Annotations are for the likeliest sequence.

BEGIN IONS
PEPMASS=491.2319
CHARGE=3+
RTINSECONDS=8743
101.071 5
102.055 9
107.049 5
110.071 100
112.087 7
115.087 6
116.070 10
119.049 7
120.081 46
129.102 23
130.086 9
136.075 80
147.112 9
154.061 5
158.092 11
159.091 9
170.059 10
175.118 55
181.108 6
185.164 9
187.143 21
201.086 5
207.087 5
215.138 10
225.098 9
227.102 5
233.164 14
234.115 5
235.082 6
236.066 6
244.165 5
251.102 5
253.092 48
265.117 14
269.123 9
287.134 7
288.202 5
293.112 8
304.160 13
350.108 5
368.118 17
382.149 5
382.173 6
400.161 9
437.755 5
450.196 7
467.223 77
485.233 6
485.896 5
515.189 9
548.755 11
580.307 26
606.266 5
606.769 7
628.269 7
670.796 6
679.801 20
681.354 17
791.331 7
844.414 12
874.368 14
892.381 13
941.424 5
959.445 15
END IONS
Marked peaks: E immonium = 102.055 | H immonium = 110.071 | R-NH3 immonium = 112.087 | F immonium = 120.081 | Y immonium = 136.075 | y1-NH3 = 158.092 | y1 = 175.118 | TI-CO internal = 187.143 | TI internal = 215.138 | DH-CO internal = 225.098 | a2 = 233.164 | y3++ = 234.115 | DH internal = 253.092 | YT internal = 265.117 | y2-NH3 = 287.134 | YE internal = 293.112 | y2 = 304.160 | DHD internal = 368.118 | FDH internal = 400.161 | y3-NH3 = 450.196 | y3 = 467.223 | precursor-H2O+++ = 485.233 | FDHD internal = 515.189 | y8++ = 548.755 | y4 = 580.307 | y9++ = 606.266 | y9++ 13C = 606.769 | b5 = 628.269 | y10-H2O++ = 670.796 | y10++ = 679.801 | y5 = 681.354 | b6 = 791.331 | y6 = 844.414 | b7-H2O = 874.368 | b7 = 892.381 | y7-H2O = 941.424 | y7 = 959.445
Matches:
  LFDHDYTIYER, probability 0.99
Mods: none
Molecular formula: C68H94N16O21
Precursor error: -2.8 ppm
Share of listed intensity explained: 80%
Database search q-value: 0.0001
Order taken from the database: none

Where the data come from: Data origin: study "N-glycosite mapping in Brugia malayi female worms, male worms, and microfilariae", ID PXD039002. This sample is of Brugia malayi origin. Conditions of this sample: material: whole worms; time: adult male; treatment: PNGase F deglycosylation in 18O water; extract: total tryptic peptides (no enrichment). Proteolytic enzyme: trypsin. The instrument was Q Exactive.